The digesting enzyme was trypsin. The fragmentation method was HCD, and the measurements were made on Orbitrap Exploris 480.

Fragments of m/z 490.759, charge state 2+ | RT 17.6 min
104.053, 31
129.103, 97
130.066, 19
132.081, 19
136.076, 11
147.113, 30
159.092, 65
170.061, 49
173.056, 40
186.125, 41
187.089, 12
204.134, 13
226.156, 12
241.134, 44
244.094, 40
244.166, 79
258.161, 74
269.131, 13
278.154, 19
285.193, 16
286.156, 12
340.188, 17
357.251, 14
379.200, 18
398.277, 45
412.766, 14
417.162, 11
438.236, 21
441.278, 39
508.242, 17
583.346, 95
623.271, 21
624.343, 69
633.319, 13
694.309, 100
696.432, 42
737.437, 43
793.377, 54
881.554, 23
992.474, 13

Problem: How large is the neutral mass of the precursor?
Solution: M = (m/z − 1.00728) × 2 = 979.503 Da.

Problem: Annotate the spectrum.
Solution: y1-H2O 129.103 | y6 624.343 | y2-H2O 186.125 | b2 173.056 | b3 244.094 | y1 147.113 | y4 438.236 | y2 204.134 | immonium Y 136.076

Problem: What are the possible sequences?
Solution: DGAISVYAGK (almost certain)
Probable co-eluting peptide: WVADETMK, 2+, precursor 490.24. Ions: y2 278.154 | b2 286.156 | y3 379.200 | y4 508.242 | y5 623.271 | y6 694.309 | y7 793.377